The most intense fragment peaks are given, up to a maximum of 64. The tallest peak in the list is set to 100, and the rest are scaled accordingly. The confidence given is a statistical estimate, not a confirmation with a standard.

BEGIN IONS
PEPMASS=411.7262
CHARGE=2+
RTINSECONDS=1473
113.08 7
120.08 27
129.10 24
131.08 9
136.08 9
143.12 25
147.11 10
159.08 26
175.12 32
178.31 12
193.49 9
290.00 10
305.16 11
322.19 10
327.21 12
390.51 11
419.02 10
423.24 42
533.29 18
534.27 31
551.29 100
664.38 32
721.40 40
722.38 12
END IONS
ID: TGLQTFR (50%); else TGIQTFR (50%)
These differ only by I and L, which have the same mass.
Measured neutral mass: 821.438 Da
Identified fragments (best match):
| m/z | ion |
|---|---|
| 175.12 | y1 +R |
| 322.19 | y2 +F |
| 423.24 | y3 +T |
| 551.29 | y4 +Q |
| 664.38 | y5 +L |
| 721.40 | y6 +G |
| 159.08 | b2 +TG |
| 305.16 | y2-NH3 |
| 533.29 | y4-H2O |
| 534.27 | y4-NH3 |
| 131.08 | a2 |
| 120.08 | F immonium |

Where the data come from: Taxonomy: Arabidopsis thaliana. The sample: treatment: anti-FLAG immunoprecipitation. Enzyme used for proteolysis: trypsin. Acquired on Orbitrap Fusion Lumos with HCD.